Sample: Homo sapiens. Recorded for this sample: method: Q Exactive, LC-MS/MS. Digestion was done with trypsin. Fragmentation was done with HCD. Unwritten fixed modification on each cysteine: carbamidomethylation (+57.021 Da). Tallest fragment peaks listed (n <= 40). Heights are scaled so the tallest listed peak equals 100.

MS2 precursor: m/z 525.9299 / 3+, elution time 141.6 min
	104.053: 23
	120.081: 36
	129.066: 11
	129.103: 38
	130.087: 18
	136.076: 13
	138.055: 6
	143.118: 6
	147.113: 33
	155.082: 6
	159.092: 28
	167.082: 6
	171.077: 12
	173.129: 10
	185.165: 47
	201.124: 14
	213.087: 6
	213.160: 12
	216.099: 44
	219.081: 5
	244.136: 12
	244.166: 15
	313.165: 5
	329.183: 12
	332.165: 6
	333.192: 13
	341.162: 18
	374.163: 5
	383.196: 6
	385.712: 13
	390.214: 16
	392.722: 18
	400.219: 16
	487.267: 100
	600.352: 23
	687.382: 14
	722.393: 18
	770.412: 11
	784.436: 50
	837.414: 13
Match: TNLAMM(+15.99)NPSLPGWK
Conf.: low
Other candidates: TNLAM(+15.99)MNPSLPGWK - low
Too few site-determining ions to place the modification firmly.
Protein match: Phosphoenolpyruvate carboxykinase, cytosolic [GTP] (PCK1, P35558)
Annotation (best match):
y_4: 487.267
y_7: 784.436
b_2: 216.099
y_1-H2O: 129.103
y_1: 147.113
W immonium: 159.092
M immonium: 104.053
y_5: 600.352
internal-PGW: 341.162
y_7++: 392.722
y_1-NH3: 130.087
b_4: 400.219
y_3: 390.214
y_6: 687.382
internal-SL: 201.124
y_2: 333.192
b_3: 329.183
y_4++: 244.136
internal-SL-CO: 173.129
internal-PG: 155.082
b_4-NH3: 383.196